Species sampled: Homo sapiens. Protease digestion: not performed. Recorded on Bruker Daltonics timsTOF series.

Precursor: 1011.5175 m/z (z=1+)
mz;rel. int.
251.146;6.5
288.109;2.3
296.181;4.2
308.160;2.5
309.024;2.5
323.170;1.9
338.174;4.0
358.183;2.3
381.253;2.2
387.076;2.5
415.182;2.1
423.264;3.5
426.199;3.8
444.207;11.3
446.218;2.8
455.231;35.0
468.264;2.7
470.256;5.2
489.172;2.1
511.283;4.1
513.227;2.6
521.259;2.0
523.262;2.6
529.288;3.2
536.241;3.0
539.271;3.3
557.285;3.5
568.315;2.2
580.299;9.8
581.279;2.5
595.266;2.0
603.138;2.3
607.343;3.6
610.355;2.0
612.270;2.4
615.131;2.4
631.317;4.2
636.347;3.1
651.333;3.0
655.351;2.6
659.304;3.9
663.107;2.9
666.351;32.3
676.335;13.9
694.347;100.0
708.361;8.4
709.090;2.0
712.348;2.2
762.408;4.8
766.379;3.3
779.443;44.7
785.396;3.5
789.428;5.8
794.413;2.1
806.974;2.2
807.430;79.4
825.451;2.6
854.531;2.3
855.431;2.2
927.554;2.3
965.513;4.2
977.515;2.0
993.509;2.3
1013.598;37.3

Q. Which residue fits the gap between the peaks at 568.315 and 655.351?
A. A residue mass of 87.032, that of serine (S), matches the observed gap of 87.036.

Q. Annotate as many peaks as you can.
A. y3 (455.231), y4 (568.315), y5 (655.351), y7 (855.431), b5 (444.207), b6 (557.285), b7 (694.347), b8 (807.430), y6-H2O (766.379), b5-H2O (426.199), b6-H2O (539.271), b7-H2O (676.335), b8-H2O (789.428), a6 (529.288), a7 (666.351), a8 (779.443), precursor-H2O (993.509), int(IH) (251.146), int(SIH) (338.174)

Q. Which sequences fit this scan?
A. GVAESIHLW - almost certain

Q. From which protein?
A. WD repeat-containing protein 18 (WDR18, Q9BV38), residues 98 to 106.